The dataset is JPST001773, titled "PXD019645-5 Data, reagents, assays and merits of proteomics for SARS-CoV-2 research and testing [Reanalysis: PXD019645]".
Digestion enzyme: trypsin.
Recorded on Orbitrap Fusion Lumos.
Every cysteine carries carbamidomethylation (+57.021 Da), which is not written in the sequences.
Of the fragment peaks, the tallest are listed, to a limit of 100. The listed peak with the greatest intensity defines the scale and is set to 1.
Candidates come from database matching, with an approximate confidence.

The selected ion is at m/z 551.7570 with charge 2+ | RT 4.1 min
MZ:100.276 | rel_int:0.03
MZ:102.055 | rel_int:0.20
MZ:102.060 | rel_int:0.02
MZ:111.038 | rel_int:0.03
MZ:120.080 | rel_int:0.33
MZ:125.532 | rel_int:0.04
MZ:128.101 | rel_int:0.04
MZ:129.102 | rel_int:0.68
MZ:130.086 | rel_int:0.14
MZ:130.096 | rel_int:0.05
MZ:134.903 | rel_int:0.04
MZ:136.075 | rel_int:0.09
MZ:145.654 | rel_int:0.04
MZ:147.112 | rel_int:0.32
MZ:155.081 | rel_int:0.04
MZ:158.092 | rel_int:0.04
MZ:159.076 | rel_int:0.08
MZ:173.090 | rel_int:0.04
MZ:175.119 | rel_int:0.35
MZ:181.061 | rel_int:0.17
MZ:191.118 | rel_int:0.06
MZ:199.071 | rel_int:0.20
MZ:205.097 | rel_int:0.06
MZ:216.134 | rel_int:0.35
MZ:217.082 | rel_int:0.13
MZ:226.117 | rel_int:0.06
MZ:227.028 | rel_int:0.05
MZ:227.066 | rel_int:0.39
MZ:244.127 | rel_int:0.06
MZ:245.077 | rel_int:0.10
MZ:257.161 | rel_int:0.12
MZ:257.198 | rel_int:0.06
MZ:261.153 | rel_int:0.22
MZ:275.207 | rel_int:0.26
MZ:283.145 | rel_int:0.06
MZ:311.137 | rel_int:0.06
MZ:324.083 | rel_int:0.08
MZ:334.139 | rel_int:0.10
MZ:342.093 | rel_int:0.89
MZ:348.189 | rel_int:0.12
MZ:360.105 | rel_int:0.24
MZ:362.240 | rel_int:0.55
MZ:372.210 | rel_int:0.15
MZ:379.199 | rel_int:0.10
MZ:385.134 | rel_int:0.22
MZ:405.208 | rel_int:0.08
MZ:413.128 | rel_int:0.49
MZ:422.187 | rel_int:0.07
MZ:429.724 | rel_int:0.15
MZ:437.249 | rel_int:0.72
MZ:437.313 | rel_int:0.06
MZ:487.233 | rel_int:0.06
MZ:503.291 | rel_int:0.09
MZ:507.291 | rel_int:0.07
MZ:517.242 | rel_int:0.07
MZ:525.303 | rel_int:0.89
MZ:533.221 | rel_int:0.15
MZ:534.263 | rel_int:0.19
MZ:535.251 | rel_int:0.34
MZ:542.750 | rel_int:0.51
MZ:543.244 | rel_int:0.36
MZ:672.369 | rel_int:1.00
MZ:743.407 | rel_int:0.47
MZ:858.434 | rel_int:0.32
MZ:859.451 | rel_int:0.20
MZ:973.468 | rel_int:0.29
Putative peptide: EDDAFYSKK
Confidence: very high
Modified residues: none | Formula: C49H71N11O18 | Precursor error: +1.4 ppm | Bonds covered: 8 of 8 | Order taken from the database: none
Fragment assignments: a1 = 102.055; immonium F = 120.080; y1-H2O = 129.102; y1-NH3 = 130.086; immonium Y = 136.075; y1 = 147.112; internal-SK = 216.134; a2 = 217.082; b2-H2O = 227.066; b2 = 245.077; y2-H2O = 257.198; y2 = 275.207; internal-FY-CO = 283.145; internal-FY = 311.137; internal-DAF = 334.139; b3-H2O = 342.093; b3 = 360.105; y3 = 362.240; y6++ = 372.210; internal-YSK = 379.199; b4-H2O = 413.128; y7++ = 429.724; y8++ = 487.233; y4-H2O = 507.291; y4 = 525.303; prec-H2O++ = 542.750; prec-NH3++ = 543.244; y5 = 672.369; y6 = 743.407; y7 = 858.434; y8 = 973.468